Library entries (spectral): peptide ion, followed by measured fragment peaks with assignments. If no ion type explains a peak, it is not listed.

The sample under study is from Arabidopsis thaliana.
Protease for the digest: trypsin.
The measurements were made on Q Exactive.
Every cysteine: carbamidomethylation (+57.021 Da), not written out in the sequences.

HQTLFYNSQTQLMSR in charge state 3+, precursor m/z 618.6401
120.082	999	imm F
136.076	835	imm Y
175.120	493	y1
262.152	166	y2
266.126	227	b2
393.194	261	y3
480.260	189	b4
627.328	546	b5
634.340	304	y5
735.386	570	y6
790.391	263	b6
863.445	168	y7
950.476	209	y8
Probability: 99%

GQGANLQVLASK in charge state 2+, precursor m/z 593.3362
129.067	335	internal GA
129.103	627	y1-18
130.087	394	y1-17
147.114	602	y1
169.062	779	b2-17
186.089	866	b2
226.083	169	b3-17
228.137	91	internal NL
234.146	628	y2
243.110	869	b3
305.184	509	y3
356.193	125	internal NLQ
418.268	566	y4
517.339	572	y5
628.370	155	y6-17
645.396	361	y6
758.484	534	y7
872.515	456	y8
943.556	102	y9
1000.584	999	y10
Probability: 99%